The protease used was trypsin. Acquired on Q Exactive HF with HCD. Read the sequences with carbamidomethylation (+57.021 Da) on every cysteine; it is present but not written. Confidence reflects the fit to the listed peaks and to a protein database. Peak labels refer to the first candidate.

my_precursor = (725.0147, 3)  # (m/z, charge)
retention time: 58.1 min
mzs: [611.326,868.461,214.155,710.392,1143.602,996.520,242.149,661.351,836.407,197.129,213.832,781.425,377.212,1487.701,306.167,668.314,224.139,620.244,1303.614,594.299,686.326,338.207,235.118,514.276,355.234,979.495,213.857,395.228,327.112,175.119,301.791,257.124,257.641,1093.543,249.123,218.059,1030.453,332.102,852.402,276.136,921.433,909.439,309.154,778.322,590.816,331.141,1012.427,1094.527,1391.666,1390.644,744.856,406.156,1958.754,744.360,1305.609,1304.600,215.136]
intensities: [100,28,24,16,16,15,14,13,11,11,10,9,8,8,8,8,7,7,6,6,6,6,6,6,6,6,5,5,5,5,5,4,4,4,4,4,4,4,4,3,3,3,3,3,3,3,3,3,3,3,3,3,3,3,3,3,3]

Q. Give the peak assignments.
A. y1 +R 175.119, y3 +TT 377.212, y4 +H 514.276, y4++ 257.641, y5 +P 611.326, y5++ 306.167, y6 +V 710.392, y7 +A 781.425, y8 +S 868.461, y9 +Q 996.520, y10 +F 1143.602, y11 +C 1303.614, y12 +S 1390.644, y13 +P 1487.701, y13++ 744.360, b2 +QL 242.149, b3 +I 355.234, b6 +GCN 686.326, b9 +PSC 1030.453, y4-NH3++ 249.123, y5-NH3 594.299, y9-NH3 979.495, b2-H2O 224.139, b3-NH3 338.207, b4-NH3 395.228, b6-H2O 668.314, b8-H2O 852.402, b9-H2O 1012.427, a2 214.155, VP internal 197.129, GC internal 218.059, PH internal 235.118, FQ internal 276.136, IGC internal 331.141, GCN internal 332.102, PSCFQ internal 620.244, y13++ M+1 744.856

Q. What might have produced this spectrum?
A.
1. QLIGCNPSCFQSAVPHTTR (very strong, 99%)

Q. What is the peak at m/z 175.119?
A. Identity of m/z 175.119: y1 - the last residue (R), charge 1+.

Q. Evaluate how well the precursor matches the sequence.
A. Calc. m/z 725.0141, error +0.8 ppm.